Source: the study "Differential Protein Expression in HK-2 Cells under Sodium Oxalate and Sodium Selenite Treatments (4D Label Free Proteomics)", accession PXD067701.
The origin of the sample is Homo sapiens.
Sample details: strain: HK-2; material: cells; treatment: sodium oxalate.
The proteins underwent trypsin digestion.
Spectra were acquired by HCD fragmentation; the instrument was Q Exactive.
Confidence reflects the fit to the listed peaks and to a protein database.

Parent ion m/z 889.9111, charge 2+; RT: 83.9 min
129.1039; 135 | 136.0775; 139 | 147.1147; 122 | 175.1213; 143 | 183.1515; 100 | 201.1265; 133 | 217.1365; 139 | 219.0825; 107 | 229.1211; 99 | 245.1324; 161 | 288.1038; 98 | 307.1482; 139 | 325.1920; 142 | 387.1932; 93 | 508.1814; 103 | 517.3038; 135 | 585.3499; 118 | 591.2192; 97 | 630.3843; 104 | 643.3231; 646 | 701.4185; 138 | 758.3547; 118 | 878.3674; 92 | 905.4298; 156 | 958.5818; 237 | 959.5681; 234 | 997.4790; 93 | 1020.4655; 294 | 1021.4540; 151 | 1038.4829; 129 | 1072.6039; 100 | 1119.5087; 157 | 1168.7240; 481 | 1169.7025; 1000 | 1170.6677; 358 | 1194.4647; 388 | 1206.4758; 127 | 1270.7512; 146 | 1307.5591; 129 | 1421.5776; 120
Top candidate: FPLNLGGSDTC[Carbamidomethyl]YFC[Carbamidomethyl]K (0.99)
Modifications: carbamidomethylation on C11 and carbamidomethylation on C14
Molecular formula: C79H115N19O24S2
Calculated monoisotopic mass: 1777.7804 Da
Precursor mass error: +15.3 ppm
Intensity explained: 22%
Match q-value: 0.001
Source protein: [F-actin]-monooxygenase MICAL2 (MICAL2, O94851)
Residues: 992-1006
Organism: Homo sapiens
Precursor neutral mass: 1777.808 Da
Stretches of unproven order: F1-P2, L3-N4, G6-D9, T10-F13
Assigned peaks: 1194.46 -> y10, 245.13 -> b2, 325.19 -> int(PLN), 217.14 -> a2, 136.08 -> Y immonium, 307.15 -> y2, 129.10 -> y1-H2O, 1307.56 -> y11, 147.11 -> y1, 585.35 -> b5, 878.37 -> y6